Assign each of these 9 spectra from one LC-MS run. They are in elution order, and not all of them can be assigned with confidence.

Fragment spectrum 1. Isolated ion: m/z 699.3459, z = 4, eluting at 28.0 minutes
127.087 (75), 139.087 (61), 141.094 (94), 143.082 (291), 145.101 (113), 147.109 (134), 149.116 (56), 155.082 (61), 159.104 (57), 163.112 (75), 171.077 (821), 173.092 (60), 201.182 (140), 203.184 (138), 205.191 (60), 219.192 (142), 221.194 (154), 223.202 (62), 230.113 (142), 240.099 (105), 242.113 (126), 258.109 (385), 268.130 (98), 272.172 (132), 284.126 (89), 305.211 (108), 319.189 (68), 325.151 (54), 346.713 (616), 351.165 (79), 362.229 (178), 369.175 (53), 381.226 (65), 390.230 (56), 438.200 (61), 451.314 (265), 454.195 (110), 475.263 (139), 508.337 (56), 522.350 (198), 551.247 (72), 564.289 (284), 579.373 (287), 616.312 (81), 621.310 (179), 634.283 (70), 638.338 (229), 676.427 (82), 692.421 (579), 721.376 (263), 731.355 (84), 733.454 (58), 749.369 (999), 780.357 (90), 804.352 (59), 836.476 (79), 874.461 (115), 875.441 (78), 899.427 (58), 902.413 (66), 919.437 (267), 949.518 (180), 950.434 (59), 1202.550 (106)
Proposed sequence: [+304.2054]-GSDGQP[+15.9949]GP[+15.9949]P[+15.9949]GPP[+15.9949]GTAGFP[+15.9949]GSP[+15.9949]GAK[+304.2054] (favoured) or [+304.2054]-GSDGQP[+15.9949]GPP[+15.9949]GP[+15.9949]P[+15.9949]GTAGFP[+15.9949]GSP[+15.9949]GAK[+304.2054] (outside chance)
Positional isomers that this scan does not fully resolve.
What each peak is for the first candidate: b5 (749.369), internal P[+15.9949]G (171.077), y4 2+ (346.713), y4 (692.421), internal P[+15.9949]GS (258.109), internal P[+15.9949]G-CO (143.082), y3 (579.373), b3 (564.289), b7 (919.437), y1 (451.314), a5 (721.376), y2 (522.350), y7 (949.518), b4 (621.310), b1 (362.229), internal GTA (230.113), y7 2+ (475.263), internal QP[+15.9949] (242.113), tag ion (305.211), b10 (1202.550), b5-H2O (731.355), y6 (836.476), internal GP-CO (127.087), b7-NH3 (902.413), y5-H2O 2+ (381.226), internal GP (155.082), internal TA (173.092), y5 2+ (390.230), internal PP[+15.9949]GT (369.175)

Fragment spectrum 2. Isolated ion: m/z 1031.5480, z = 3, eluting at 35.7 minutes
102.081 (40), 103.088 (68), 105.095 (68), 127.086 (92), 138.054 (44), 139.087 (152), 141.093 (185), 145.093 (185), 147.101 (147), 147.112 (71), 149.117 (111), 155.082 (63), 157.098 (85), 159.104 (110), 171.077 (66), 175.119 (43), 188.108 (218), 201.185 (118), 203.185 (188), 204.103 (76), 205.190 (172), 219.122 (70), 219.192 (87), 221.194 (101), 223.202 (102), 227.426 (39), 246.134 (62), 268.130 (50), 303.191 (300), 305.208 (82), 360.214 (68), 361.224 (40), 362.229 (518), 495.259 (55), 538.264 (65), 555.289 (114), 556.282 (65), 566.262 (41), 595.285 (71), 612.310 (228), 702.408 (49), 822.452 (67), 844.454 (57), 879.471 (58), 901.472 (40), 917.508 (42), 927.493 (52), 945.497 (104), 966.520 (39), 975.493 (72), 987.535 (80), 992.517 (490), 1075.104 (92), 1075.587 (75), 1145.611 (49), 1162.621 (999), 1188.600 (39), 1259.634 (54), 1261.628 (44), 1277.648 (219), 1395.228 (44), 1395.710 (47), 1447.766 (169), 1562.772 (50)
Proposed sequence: [+304.2054]-GPP[+15.9949]GSAGTPGK[+304.2054]DGLNGLP[+15.9949]GPIGP[+15.9949]P[+15.9949]GPR (outside chance) or [+304.2054]-GPP[+15.9949]GSAGTPGK[+304.2054]DGLNGLP[+15.9949]GPIGPP[+15.9949]GP[+15.9949]R (outside chance)
Positional isomers that this scan does not fully resolve.
What each peak is for the first candidate: y12 (1162.621), y10 (992.517), y6 (612.310), y5 (555.289), b8 (945.497), internal PG-CO (127.086), y10-NH3 (975.493), y6-NH3 (595.285), y8 (822.452), internal P[+15.9949]G (171.077), y5-NH3 (538.264), internal PG (155.082), y9 (879.471), b7 (844.454), y13-NH3 (1259.634), b8-H2O (927.493), internal PP[+15.9949]G (268.130), internal PGK[+304.2054]D (702.408), y1 (175.119)

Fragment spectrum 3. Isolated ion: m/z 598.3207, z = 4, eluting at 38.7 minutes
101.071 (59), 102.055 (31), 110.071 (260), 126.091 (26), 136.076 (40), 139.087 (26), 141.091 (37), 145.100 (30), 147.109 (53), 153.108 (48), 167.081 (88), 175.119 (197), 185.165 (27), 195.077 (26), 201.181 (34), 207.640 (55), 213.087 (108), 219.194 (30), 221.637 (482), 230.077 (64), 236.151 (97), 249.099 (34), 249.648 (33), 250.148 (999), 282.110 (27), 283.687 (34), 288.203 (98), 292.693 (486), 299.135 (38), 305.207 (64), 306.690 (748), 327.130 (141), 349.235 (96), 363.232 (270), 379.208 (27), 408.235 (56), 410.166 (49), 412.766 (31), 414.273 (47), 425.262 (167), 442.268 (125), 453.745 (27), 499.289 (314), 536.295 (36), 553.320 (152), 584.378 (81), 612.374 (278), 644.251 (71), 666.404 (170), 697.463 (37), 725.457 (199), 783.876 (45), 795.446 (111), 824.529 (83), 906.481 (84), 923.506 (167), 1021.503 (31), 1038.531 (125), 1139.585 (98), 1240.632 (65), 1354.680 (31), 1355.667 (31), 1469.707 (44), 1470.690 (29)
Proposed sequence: [+304.2054]-HGLLVPN[+0.9840]NTTDQELQHIR (uncertain) or [+304.2054]-HGLLVPNN[+0.9840]TTDQELQHIR (uncertain)
Positional isomers that this scan does not fully resolve.
Protein's organism: Capra hircus
What each peak is for the first candidate: b2 2+ (250.148), b3 2+ (306.690), b1 2+ (221.637), b2 (499.289), b3 (612.374), b4 2+ (363.232), Imm-H (110.071), b4 (725.457), y1 (175.119), y5 (666.404), y3 (425.262), y7 (923.506), y4 (553.320), internal PN[+0.9840]N (327.130), y8 (1038.531), b1 (442.268), y6 (795.446), internal PN[+0.9840] (213.087), y9 (1139.585), y2 (288.203), y7-NH3 (906.481), b5 (824.529), a3 (584.378), internal PN[+0.9840]NTTD (644.251), y10 (1240.632), internal N[+0.9840]N (230.077), Imm-Q (101.071), y3-NH3 (408.235), a1 (414.273), y13 2+ (783.876), y12 (1469.707), a4 (697.463), y4-NH3 (536.295), Imm-E (102.055), y8-NH3 (1021.503), y11 (1354.680), b5 2+ (412.766), y7-NH3 2+ (453.745), internal LQH (379.208)

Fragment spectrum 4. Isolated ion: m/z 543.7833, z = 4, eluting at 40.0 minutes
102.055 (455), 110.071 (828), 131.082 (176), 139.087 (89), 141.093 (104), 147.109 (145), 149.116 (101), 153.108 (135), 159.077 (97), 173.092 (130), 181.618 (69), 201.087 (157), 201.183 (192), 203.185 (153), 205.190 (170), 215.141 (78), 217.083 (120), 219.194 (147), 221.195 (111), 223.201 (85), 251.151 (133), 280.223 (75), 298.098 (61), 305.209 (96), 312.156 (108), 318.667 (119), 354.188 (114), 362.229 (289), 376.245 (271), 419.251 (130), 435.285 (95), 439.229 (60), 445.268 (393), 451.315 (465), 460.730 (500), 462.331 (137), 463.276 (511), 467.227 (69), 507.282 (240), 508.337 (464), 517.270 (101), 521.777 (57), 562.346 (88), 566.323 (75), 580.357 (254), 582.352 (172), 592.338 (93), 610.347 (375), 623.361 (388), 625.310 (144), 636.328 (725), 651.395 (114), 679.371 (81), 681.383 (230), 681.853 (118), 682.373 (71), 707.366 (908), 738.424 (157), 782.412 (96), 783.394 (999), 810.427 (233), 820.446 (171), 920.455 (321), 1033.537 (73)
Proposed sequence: [+304.2054]-GTFAELSELHC[+57.0215]D[+57.0215]K[+304.2054] (probable)
Share of listed intensity explained: 53% | Protein's organism: Capra hircus
What each peak is: y3 (783.394), Imm-H (110.071), b2 (463.276), y4 2+ (460.730), y1 (451.315), Imm-E (102.055), b2-H2O (445.268), y2 (623.361), b3 (610.347), y4 (920.455), b1 (362.229), b5 (810.427), b4 (681.383), a3 (582.352), internal AE (201.087), y7 2+ (625.310), internal LH (251.151), internal AE-CO (173.092), internal SE (217.083), y8 2+ (681.853), y5 2+ (517.270), tag ion (305.209), a2 (435.285), b3-H2O (592.338), y5 (1033.537)

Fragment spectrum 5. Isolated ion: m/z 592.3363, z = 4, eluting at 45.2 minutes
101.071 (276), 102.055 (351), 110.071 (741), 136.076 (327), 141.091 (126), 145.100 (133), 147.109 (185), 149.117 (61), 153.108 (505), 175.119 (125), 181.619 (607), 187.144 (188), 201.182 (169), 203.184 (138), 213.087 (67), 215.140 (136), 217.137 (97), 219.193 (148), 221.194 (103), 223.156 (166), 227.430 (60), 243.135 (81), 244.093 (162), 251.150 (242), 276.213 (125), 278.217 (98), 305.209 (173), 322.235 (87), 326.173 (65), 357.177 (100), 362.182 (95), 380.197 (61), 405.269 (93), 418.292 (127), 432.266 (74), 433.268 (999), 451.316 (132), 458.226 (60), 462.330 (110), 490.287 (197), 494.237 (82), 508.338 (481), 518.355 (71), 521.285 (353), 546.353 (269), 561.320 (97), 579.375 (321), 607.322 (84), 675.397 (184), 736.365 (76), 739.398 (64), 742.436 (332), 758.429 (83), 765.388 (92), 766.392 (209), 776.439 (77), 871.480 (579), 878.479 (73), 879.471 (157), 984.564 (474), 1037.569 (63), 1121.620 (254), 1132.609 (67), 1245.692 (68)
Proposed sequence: no confident match

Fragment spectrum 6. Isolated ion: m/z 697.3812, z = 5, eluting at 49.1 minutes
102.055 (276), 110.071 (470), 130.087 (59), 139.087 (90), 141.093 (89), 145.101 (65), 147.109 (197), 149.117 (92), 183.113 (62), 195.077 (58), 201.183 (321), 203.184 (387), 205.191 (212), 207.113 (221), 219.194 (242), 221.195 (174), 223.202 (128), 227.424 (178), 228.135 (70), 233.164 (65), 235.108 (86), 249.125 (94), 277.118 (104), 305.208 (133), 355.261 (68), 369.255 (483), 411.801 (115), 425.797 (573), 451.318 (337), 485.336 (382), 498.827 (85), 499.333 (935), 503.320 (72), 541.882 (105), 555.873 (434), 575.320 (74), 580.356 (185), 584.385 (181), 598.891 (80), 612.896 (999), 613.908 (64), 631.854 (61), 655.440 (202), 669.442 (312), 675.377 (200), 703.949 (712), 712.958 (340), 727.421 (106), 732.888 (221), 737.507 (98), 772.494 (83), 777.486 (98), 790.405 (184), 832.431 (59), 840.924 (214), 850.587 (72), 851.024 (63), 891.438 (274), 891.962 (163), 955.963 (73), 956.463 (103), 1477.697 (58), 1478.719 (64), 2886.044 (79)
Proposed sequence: [+304.2054]-K[+304.2054]LFIGGLSFETTDDSLREHFEK[+304.2054] via the M+1 peak (secure)
Share of listed intensity explained: 68%
What each peak is: b6 2+ (612.896), b3 2+ (499.333), b8-H2O 2+ (703.949), b2 2+ (425.797), b1 2+ (369.255), Imm-H (110.071), b4 2+ (555.873), b8 2+ (712.958), y1 (451.318), b7 2+ (669.442), Imm-E (102.055), y12 2+ (891.438), y9 2+ (732.888), internal SF-CO (207.113), y11 2+ (840.924), y8 2+ (675.377), y2 (580.356), y10 2+ (790.405), b5 2+ (584.385), tag ion (305.208), y3 (727.421), internal FE (277.118), y13 2+ M+1 (956.463), b9-H2O 2+ (777.486), b1 (737.507), internal SF (235.108), y6 2+ (575.320), y13 2+ (955.963), b2 (850.587), internal IGG (228.135), b10 2+ (851.024), y7 2+ (631.854), y11-NH3 2+ (832.431)

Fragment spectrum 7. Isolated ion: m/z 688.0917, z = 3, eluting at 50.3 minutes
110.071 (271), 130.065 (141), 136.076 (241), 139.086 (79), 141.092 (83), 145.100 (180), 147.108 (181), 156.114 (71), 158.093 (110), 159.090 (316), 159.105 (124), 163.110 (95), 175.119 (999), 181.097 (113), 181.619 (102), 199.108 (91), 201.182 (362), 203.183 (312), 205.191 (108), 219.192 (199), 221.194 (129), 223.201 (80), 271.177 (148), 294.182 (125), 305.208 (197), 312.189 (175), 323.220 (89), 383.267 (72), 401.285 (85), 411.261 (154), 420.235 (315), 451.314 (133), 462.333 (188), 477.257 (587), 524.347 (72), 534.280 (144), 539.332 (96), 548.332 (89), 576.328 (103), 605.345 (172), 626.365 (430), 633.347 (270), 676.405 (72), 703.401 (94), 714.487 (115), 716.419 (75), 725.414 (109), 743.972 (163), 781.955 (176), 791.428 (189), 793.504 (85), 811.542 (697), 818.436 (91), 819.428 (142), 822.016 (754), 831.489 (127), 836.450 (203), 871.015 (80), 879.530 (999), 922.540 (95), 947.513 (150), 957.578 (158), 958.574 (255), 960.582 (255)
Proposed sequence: not identified

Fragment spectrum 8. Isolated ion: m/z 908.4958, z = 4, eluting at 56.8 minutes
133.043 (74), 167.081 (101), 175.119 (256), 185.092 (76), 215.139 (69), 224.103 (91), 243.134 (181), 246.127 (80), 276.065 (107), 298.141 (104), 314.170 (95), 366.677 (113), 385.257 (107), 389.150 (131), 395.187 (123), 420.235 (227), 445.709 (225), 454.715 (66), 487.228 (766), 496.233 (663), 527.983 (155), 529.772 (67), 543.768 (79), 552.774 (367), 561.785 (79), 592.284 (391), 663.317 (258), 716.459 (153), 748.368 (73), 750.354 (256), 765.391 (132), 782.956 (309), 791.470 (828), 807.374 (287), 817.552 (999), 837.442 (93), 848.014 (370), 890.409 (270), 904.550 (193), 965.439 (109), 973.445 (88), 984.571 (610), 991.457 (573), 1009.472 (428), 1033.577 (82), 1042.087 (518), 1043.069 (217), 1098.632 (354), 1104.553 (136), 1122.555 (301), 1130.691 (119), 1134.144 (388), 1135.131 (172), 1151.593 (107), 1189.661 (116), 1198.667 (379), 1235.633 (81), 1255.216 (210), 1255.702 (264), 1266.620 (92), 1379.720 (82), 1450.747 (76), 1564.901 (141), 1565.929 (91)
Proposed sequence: [+304.2054]-DGN[+0.9840]ASGTTLLEALDC[+57.0215]ILPPTRPTDK[+304.2054]PLR (secure)
Share of listed intensity explained: 68%
What each peak is: y4 (817.552), y11 2+ (791.470), y14 2+ (984.571), b8-H2O (991.457), y15 2+ (1042.087), b8 (1009.472), b3 (592.284), y17 2+ (1134.144), y18 2+ (1198.667), y12 2+ (848.014), y16 2+ (1098.632), y11-NH3 2+ (782.956), b9 (1122.555), b6 (807.374), b7-H2O (890.409), b4 (663.317), y1 (175.119), b5 (750.354), b1 (420.235), y19 2+ (1255.216), y13 2+ (904.550), internal LE (243.134), y11 3+ (527.983), y11-NH3 (1564.901), b9-H2O (1104.553), internal LDC[+57.0215] (389.150), y7 (1130.691), y18-H2O 2+ (1189.661), y3 (385.257), internal DC[+57.0215] (276.065), internal LEA (314.170), y15-NH3 2+ (1033.577), b10 (1235.633), Imm-C(cam) (133.043), internal TL (215.139)

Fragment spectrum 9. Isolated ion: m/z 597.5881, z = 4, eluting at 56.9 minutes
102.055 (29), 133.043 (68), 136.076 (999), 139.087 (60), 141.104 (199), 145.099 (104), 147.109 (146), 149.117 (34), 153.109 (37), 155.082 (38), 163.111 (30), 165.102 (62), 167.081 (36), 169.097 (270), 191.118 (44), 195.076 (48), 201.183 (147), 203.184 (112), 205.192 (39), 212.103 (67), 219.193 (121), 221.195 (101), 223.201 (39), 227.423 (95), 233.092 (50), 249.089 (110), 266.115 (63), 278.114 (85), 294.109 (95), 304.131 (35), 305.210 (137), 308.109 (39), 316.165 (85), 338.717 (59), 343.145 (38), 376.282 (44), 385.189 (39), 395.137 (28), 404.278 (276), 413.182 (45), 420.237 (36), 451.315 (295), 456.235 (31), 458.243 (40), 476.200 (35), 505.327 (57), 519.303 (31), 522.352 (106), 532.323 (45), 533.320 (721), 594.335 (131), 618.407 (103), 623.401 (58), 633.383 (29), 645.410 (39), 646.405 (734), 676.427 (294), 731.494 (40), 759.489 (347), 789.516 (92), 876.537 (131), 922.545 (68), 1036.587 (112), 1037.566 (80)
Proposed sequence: [+304.2054]-VELLYNPAFC[+57.0215]SLAT[-18.0106]AK[+304.2054] (uncertain) or [+304.2054]-VELLYNPAFC[+57.0215]S[-18.0106]LATAK[+304.2054] (outside chance)
Positional isomers that this scan does not fully resolve.
What each peak is for the first candidate: Imm-Y (136.076), b3 (646.405), b2 (533.320), b4 (759.489), y1 (451.315), y4 (676.427), b1 (404.278), internal PA (169.097), tag ion (305.210), y6 (876.537), b6 (1036.587), y2 (522.352), a3 (618.407), y5 (789.516), internal PAF (316.165), internal YN (278.114), Imm-C(cam) (133.043), b5 (922.545), internal NP (212.103), y4 2+ (338.717), a2 (505.327), a1 (376.282), a4 (731.494), internal AT[-18.0106] (155.082), Imm-E (102.055), internal FC[+57.0215]S (395.137)

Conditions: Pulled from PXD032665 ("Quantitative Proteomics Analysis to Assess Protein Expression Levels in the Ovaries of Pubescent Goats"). Source organism: Capra hircus. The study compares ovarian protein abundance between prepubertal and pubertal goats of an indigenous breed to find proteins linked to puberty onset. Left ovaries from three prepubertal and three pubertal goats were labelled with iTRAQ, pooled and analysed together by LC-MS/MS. Conditions of this sample: strain: Anhui white goat; material: ovary; itraq mix: prepubertal and pubertal ovaries. The protease here was trypsin. The data come from Q Exactive HF.